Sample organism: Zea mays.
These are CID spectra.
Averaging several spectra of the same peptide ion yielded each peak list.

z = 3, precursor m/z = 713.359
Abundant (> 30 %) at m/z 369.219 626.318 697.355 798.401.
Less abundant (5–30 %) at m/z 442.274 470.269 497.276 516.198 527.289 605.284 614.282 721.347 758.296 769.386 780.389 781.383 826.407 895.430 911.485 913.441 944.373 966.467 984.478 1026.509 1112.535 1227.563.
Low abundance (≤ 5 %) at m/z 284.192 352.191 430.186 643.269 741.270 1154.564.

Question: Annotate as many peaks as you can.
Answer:
284.192,b3
352.191,y3-NH3
369.219,y3
430.186,int. TAEQ
442.274,a4
470.269,b4
497.276,y4
527.289,b5
626.318,y5
697.355,y6
769.386,b8
780.389,y7-H2O
781.383,y7-NH3
798.401,y7
826.407,b9
895.430,b10-H2O
911.485,y8
913.441,b10
966.467,b11-H2O
984.478,b11
1026.509,y9
1112.535,b12
1154.564,y10
1227.563,b13

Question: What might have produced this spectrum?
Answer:
1. IGLWGGQGGSAQDITAEQPPR (firm, 99%)